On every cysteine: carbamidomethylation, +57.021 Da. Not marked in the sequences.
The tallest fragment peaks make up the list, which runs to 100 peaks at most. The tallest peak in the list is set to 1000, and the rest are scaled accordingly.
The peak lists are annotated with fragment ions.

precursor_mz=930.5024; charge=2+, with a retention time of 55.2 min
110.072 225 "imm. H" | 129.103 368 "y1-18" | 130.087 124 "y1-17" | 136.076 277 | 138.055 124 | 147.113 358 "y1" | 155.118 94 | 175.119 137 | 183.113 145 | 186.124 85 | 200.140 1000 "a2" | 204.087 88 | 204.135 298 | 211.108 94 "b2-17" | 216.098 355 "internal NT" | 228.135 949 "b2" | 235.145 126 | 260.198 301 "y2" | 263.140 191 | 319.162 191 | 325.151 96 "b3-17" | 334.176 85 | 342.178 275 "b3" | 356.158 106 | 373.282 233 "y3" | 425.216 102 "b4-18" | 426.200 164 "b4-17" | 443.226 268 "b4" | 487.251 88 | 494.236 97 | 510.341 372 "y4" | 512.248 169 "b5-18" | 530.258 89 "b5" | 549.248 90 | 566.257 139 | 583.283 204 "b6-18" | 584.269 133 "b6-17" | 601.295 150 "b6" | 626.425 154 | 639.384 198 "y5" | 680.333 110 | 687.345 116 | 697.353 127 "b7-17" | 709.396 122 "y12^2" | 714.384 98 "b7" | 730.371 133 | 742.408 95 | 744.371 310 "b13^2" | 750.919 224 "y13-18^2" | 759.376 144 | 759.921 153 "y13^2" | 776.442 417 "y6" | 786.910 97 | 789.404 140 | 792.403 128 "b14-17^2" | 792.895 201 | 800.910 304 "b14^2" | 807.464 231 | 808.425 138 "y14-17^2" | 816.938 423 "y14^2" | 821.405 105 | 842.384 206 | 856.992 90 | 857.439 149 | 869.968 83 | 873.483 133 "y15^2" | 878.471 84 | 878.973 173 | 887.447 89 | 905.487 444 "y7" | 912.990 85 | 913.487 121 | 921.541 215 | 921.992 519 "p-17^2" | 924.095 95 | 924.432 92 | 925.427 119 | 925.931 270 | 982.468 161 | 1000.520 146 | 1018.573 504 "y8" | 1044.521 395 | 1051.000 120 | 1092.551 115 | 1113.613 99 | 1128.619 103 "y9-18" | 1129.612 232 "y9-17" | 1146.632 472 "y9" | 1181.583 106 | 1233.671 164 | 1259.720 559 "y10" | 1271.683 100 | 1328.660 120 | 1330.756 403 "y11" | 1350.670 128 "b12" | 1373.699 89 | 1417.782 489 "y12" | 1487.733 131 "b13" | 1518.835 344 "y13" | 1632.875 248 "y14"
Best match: NLNTSALQLEHEHLIK (99%)
Calculated mass: 1858.9901 Da; Intensity explained: 64%; Bonds covered: 15 of 15; Source protein: Thyroid receptor-interacting protein 11 (TRIP11, Q15643); Protein positions: 751-766; Observed mass: 1858.990 Da

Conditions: Sampled organism(s): Homo sapiens. The sample: material: bladder tissue; method: LC-MS/MS, Q Exactive HF. The peptides result from digestion with trypsin. The technique used to fragment the peptides was HCD.